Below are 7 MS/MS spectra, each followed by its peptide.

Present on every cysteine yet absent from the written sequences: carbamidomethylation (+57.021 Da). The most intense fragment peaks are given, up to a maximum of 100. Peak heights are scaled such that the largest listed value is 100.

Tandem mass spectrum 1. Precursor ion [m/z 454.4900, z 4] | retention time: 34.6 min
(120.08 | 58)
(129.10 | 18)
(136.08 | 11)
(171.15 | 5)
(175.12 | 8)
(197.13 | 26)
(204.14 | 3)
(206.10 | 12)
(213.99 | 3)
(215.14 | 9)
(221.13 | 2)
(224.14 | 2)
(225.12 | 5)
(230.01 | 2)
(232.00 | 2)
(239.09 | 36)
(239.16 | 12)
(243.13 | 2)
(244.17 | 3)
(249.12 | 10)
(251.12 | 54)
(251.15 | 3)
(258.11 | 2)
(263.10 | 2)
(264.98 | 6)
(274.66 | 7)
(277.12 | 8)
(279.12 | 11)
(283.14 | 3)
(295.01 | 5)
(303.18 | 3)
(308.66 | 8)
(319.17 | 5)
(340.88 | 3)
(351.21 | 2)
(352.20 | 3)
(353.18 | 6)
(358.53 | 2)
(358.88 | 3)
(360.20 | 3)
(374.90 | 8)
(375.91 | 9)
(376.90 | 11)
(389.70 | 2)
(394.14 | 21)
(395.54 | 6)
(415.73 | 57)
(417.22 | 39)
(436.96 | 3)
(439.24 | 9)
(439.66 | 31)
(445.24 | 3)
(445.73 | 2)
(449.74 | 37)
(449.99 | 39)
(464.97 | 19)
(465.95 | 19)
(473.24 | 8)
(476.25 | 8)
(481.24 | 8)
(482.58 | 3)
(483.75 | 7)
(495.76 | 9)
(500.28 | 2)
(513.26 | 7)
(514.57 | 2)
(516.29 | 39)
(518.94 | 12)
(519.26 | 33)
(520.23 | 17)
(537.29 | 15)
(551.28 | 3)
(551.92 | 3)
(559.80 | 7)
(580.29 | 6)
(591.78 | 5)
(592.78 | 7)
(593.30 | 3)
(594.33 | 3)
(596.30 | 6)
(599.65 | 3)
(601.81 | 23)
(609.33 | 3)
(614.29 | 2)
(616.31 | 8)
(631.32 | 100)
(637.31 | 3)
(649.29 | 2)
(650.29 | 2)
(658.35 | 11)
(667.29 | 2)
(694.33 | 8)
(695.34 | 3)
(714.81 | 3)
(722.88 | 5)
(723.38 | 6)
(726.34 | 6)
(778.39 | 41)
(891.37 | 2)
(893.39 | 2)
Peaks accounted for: 175.12 -> y1 +R | 351.21 -> y5^2 | 415.73 -> y6^2 +E | 473.24 -> y7^2 +D | 537.29 -> y8^2 +K | 358.53 -> y8^3 | 601.81 -> y9^2 +E | 658.35 -> y10^2 +L | 439.24 -> y10^3 | 722.88 -> y11^2 +E | 593.30 -> y9-NH3^2 | 778.39 -> y12-NH3^2 | 224.14 -> b2-H2O | 225.12 -> b2-NH3 | 352.20 -> b3-H2O | 353.18 -> b3-NH3 | 481.24 -> b4-H2O | 594.33 -> b5-H2O | 483.75 -> b8-H2O^2 | 449.74 -> precursor-H2O^4 | 449.99 -> precursor-NH3^4 | 723.38 -> y11^2 iso1
Assignment: QLQELEKDEREQLR selected as M+1, strong

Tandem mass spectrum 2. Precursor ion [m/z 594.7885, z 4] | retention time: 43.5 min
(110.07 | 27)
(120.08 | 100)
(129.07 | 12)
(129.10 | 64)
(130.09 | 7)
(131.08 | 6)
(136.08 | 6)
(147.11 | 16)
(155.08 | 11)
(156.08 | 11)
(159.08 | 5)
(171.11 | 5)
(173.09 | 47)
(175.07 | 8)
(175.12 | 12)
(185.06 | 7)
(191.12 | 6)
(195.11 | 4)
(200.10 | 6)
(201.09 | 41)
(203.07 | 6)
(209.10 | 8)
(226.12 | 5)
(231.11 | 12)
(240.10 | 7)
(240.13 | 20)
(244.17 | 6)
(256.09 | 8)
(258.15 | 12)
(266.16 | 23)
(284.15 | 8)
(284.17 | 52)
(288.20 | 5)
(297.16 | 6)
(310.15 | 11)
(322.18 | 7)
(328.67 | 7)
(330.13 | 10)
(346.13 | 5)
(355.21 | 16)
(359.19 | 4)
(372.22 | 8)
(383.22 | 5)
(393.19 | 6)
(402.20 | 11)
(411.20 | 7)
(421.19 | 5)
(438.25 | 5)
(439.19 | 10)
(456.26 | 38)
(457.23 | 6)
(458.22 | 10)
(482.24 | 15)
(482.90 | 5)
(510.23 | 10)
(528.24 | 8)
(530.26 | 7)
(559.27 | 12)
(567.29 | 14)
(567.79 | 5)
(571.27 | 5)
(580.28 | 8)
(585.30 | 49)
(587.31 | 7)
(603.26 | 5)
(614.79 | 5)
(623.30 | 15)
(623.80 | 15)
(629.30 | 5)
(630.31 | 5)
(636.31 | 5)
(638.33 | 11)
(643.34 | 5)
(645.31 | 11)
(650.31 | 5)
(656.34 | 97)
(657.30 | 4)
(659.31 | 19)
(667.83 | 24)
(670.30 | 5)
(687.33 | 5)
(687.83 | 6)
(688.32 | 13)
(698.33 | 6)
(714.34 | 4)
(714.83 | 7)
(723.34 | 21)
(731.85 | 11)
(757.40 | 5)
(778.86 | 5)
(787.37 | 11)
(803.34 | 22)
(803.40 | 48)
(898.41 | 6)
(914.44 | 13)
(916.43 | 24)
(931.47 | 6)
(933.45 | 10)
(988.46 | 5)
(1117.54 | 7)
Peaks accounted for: 147.11 -> y1 +K | 284.17 -> y2 +H | 355.21 -> y3 +A | 456.26 -> y4 +T | 585.30 -> y5 +E | 656.34 -> y6 +A | 328.67 -> y6^2 | 803.40 -> y7 +F | 931.47 -> y8 +Q | 530.26 -> y9^2 +Q | 201.09 -> b2 +AE | 330.13 -> b3 +E | 458.22 -> b4 +K | 559.27 -> b5 +T | 688.32 -> b6 +E | 803.34 -> b7 +D | 916.43 -> b8 +L | 580.28 -> b10^2 +KN[Deamidated] | 623.80 -> b11^2 +S | 659.31 -> b12^2 +A | 723.34 -> b13^2 +Q | 787.37 -> b14^2 +Q | 698.33 -> b19^3 | 129.10 -> y1-H2O | 130.09 -> y1-NH3 | 266.16 -> y2-H2O | 438.25 -> y4-H2O | 567.29 -> y5-H2O | 284.15 -> y5-H2O^2 | 638.33 -> y6-H2O | 914.44 -> y8-NH3 | 457.23 -> y8-H2O^2 | 670.30 -> b6-H2O | 898.41 -> b8-H2O | 571.27 -> b10-H2O^2 | 614.79 -> b11-H2O^2 | 650.31 -> b12-H2O^2 | 714.34 -> b13-H2O^2 | 714.83 -> b13-NH3^2 | 778.86 -> b14-NH3^2 | 173.09 -> a2 | 131.08 -> int(SA-CO) | 159.08 -> int(SA) | 175.07 -> int(N[Deamidated]S-CO) | 185.06 -> int(N[Deamidated]S-H2O) | 200.10 -> int(AQ) | 203.07 -> int(N[Deamidated]S) | 209.10 -> int(AH) | 240.13 -> int(EK-H2O) | 258.15 -> int(EK) | 310.15 -> int(TAH) | 346.13 -> int(TED) | 359.19 -> int(EKT) | 402.20 -> int(KN[Deamidated]SA) | 439.19 -> int(ETAH) | 110.07 -> imm H | 120.08 -> imm F
Assignment: AEEKTEDLKN[Deamidated]SAQQFAETAHK, very strong
Precursor mass error: +0.3 ppm

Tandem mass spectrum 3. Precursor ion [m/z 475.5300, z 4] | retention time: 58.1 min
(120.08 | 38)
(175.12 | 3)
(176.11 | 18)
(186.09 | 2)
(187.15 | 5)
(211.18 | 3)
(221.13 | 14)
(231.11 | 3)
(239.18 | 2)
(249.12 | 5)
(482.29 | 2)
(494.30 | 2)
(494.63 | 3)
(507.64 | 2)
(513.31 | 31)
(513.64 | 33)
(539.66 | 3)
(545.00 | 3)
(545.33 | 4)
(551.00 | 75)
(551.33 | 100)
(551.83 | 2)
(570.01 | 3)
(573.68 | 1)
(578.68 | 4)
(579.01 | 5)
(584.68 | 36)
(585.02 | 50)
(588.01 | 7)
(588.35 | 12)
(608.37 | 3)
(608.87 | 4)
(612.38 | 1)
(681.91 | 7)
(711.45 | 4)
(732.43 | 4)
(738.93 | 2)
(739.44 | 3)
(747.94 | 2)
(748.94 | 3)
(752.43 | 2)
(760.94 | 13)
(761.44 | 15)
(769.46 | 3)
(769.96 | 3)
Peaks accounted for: 175.12 -> y1 +R | 482.29 -> y8^2 | 494.30 -> y12^3 | 769.46 -> y13^2 +G | 513.31 -> y13^3 | 551.00 -> y14^3 +L | 584.68 -> y15^3 +T | 249.12 -> b2 +FT | 761.44 -> y6-H2O | 551.33 -> y9-H2O^2 | 608.37 -> y10-NH3^2 | 681.91 -> y11-NH3^2 | 732.43 -> y12-NH3^2 | 760.94 -> y13-NH3^2 | 231.11 -> b2-H2O | 551.83 -> b10-H2O^2 | 221.13 -> a2 | 120.08 -> imm F | 494.63 -> y12^3 iso1 | 513.64 -> y13^3 iso1 | 585.02 -> y15^3 iso1 | 608.87 -> y10-NH3^2 iso1 | 769.96 -> y13^2 iso1
Assignment: FTLGTFLRLAALRTYR, strong
Precursor mass error: +1.0 ppm

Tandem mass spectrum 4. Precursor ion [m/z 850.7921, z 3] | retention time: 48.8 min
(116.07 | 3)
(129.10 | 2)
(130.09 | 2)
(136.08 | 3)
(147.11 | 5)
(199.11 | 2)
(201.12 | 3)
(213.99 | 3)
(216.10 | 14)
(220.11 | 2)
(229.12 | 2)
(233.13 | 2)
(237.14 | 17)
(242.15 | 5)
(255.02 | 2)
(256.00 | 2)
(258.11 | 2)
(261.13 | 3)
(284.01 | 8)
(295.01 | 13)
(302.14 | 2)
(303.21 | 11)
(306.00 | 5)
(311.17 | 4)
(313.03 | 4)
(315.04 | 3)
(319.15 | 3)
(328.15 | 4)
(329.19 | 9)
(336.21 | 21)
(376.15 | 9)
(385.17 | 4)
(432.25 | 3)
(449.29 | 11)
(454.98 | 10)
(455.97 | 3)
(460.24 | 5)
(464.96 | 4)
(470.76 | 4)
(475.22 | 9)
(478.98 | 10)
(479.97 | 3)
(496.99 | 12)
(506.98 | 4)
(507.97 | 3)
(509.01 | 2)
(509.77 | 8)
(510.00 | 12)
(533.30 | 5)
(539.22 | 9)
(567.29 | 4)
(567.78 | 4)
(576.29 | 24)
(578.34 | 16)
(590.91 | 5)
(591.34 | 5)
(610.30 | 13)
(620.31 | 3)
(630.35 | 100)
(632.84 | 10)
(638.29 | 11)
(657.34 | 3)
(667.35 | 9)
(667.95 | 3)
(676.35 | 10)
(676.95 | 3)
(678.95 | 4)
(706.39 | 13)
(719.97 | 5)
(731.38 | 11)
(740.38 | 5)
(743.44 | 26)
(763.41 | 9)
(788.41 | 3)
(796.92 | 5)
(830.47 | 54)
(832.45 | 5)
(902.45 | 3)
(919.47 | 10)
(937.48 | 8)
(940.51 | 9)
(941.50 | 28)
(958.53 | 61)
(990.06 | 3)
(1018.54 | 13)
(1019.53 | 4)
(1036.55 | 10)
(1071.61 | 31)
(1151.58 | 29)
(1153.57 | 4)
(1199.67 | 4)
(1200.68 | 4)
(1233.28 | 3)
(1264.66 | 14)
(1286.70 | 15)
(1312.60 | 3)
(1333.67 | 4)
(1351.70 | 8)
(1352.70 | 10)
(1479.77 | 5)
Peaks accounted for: 147.11 -> y1 +K | 303.21 -> y3 +GV | 432.25 -> y4 +E | 533.30 -> y5 +T | 630.35 -> y6 +P | 743.44 -> y7 +L | 830.47 -> y8 +S | 958.53 -> y9 +Q | 1071.61 -> y10 +I | 1199.67 -> y11 +Q | 1286.70 -> y12 +S | 237.14 -> b2 +VH | 336.21 -> b3 +V | 449.29 -> b4 +I | 578.34 -> b5 +E | 706.39 -> b6 +Q | 763.41 -> b7 +G | 937.48 -> b9 +SS | 1036.55 -> b10 +V | 1151.58 -> b11 +D | 576.29 -> b11^2 | 1264.66 -> b12 +L | 632.84 -> b12^2 | 1351.70 -> b13 +S | 676.35 -> b13^2 | 1479.77 -> b14 +Q | 740.38 -> b14^2 | 796.92 -> b15^2 +I | 129.10 -> y1-H2O | 130.09 -> y1-NH3 | 940.51 -> y9-H2O | 941.50 -> y9-NH3 | 470.76 -> y9-H2O^2 | 591.34 -> y11-H2O^2 | 919.47 -> b9-H2O | 460.24 -> b9-H2O^2 | 1018.54 -> b10-H2O | 1019.53 -> b10-NH3 | 509.77 -> b10-H2O^2 | 567.29 -> b11-H2O^2 | 567.78 -> b11-NH3^2 | 1333.67 -> b13-H2O | 667.35 -> b13-H2O^2 | 731.38 -> b14-H2O^2 | 788.41 -> b15-NH3^2 | 199.11 -> int(PT) | 201.12 -> int(LS) | 216.10 -> int(SQ) | 229.12 -> int(DL) | 242.15 -> int(QI) | 258.11 -> int(EQ) | 302.14 -> int(SVD) | 311.17 -> int(LSQ-H2O) | 328.15 -> int(PTE) | 329.19 -> int(LSQ) | 385.17 -> int(PTEG) | 1200.68 -> y11 iso1 | 1352.70 -> b13 iso1
Assignment: VHVIEQGSSVDLSQIQSLPTEGVK, very strong
Precursor mass error: +8.1 ppm

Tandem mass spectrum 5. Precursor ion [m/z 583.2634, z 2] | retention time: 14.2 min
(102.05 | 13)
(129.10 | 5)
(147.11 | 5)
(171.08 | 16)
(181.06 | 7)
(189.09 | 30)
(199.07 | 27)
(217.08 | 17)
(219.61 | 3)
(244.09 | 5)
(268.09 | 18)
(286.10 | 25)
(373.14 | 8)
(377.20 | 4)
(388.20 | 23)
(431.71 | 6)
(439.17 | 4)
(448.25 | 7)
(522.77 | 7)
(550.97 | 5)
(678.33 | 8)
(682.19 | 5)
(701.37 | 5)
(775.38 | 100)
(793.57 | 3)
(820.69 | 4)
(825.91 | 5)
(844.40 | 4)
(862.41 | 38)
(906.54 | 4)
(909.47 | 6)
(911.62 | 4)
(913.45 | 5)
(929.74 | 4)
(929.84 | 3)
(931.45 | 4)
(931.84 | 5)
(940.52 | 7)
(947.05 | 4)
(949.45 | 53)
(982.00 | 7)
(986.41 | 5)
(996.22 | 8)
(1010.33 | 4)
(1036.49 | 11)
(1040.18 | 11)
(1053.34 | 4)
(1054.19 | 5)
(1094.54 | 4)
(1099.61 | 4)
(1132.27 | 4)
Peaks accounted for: 147.11 -> y1 +K | 377.20 -> y3 +TE | 678.33 -> y6 +TEA | 775.38 -> y7 +P | 388.20 -> y7^2 | 862.41 -> y8 +S | 431.71 -> y8^2 | 949.45 -> y9 +S | 217.08 -> b2 +[Acetyl]-SS | 129.10 -> y1-H2O | 199.07 -> b2-H2O | 286.10 -> b3-H2O | 373.14 -> b4-H2O | 102.05 -> a1 | 189.09 -> a2
Assignment: [Acetyl]-SSSSPTEATEK, very strong
Precursor mass error: -2.0 ppm

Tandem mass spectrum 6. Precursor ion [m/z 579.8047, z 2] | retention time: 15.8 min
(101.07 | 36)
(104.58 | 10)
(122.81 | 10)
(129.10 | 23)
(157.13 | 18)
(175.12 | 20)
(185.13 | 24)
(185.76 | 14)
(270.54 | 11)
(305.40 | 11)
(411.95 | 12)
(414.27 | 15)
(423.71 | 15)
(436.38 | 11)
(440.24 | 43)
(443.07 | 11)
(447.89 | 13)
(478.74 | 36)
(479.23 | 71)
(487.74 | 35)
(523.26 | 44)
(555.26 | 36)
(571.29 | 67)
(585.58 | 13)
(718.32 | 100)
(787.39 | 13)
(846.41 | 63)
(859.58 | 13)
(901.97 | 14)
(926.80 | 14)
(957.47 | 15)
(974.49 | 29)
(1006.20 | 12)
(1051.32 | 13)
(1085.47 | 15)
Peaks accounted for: 175.12 -> y1 +R | 440.24 -> y3 +HQ | 555.26 -> y4 +D | 718.32 -> y5 +Y | 846.41 -> y6 +K | 423.71 -> y6^2 | 974.49 -> y7 +Q | 487.74 -> y7^2 | 523.26 -> y8^2 +A | 185.13 -> b2 +LA | 957.47 -> y7-NH3 | 478.74 -> y7-H2O^2 | 479.23 -> y7-NH3^2 | 157.13 -> a2 | 571.29 -> precursor-NH3^2 | 101.07 -> imm Q
Assignment: LAQKYDHQR, very strong
Precursor mass error: +0.6 ppm

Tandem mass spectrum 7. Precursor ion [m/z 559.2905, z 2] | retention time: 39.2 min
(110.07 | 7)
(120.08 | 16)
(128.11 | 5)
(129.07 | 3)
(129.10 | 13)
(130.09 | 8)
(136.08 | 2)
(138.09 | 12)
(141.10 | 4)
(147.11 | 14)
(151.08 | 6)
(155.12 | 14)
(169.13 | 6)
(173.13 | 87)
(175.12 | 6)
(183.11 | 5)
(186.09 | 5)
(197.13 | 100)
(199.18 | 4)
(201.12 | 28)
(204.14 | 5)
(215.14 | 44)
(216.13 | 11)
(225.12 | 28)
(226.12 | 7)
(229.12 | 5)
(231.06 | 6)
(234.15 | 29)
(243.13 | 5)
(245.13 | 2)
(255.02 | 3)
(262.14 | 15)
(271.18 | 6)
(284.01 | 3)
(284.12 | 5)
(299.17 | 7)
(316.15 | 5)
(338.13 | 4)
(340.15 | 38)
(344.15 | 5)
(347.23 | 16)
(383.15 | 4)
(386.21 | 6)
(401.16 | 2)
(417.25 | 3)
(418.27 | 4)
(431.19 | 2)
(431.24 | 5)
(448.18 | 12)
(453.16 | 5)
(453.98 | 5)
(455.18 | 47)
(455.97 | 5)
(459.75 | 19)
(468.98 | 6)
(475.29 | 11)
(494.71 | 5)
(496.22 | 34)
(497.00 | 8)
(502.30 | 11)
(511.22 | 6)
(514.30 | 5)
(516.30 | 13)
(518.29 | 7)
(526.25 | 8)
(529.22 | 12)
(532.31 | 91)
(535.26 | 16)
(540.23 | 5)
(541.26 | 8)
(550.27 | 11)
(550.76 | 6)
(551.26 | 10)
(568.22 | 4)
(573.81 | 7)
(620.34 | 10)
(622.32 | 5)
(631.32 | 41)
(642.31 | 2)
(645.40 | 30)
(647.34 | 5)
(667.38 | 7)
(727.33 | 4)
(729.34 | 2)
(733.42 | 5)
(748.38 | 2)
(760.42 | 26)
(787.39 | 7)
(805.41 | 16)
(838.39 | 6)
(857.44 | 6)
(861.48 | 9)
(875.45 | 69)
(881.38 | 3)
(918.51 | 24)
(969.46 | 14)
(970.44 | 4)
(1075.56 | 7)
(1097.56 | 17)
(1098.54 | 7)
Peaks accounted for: 147.11 -> y1 +K | 234.15 -> y2 +S | 347.23 -> y3 +L | 418.27 -> y4 +A | 475.29 -> y5 +G | 532.31 -> y6 +G | 645.40 -> y7 +I | 760.42 -> y8 +D | 875.45 -> y9 +D | 243.13 -> b2 +[Acetyl]-SI | 129.10 -> y1-H2O | 130.09 -> y1-NH3 | 216.13 -> y2-H2O | 514.30 -> y6-H2O | 857.44 -> y9-H2O | 225.12 -> b2-H2O | 340.15 -> b3-H2O | 215.14 -> a2 | 186.09 -> int(GGA) | 299.17 -> int(IGGA) | 344.15 -> int(IDD)
Assignment: [Acetyl]-SIDDIGGALSK, very strong
Precursor mass error: +0.2 ppm

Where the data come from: Material from Homo sapiens was analysed. Digestion protease: trypsin. These are HCD spectra.